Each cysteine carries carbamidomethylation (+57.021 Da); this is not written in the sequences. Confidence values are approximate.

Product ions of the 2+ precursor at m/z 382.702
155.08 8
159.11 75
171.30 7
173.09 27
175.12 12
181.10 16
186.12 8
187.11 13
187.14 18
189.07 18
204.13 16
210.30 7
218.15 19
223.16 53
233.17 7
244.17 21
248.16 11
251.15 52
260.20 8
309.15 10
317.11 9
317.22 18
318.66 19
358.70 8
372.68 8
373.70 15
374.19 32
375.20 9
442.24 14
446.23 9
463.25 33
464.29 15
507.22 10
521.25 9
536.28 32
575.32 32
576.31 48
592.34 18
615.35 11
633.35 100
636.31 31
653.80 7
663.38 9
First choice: MGLTNTK (85%) / something else (15%)
Modified residues: none | Chemical formula: C31H57N9O11S | Monoisotopic mass: 763.3898 Da | Matched intensity: 25% | Source protein: Phosphoenolpyruvate synthase (ppsA, O67899) | Protein positions: 694-700 | Neutral mass: 763.389 Da | Residues the ladder does not order: T4-N5, T6-K7
Annotation:
mz,ion
189.07,b2
248.16,y2
373.70,precursor-H2O++
374.19,precursor-NH3++
446.23,y4-NH3
463.25,y4
615.35,y6-H2O
633.35,y6

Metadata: Species of origin: Aquifex aeolicus. Experimental condition: strain: VF5; material: cells; medium: SME mineral medium with H2/CO2 and thiosulfate; time: late exponential phase; extract: soluble fraction. The peptides result from digestion with trypsin. Acquisition: HCD on Q Exactive.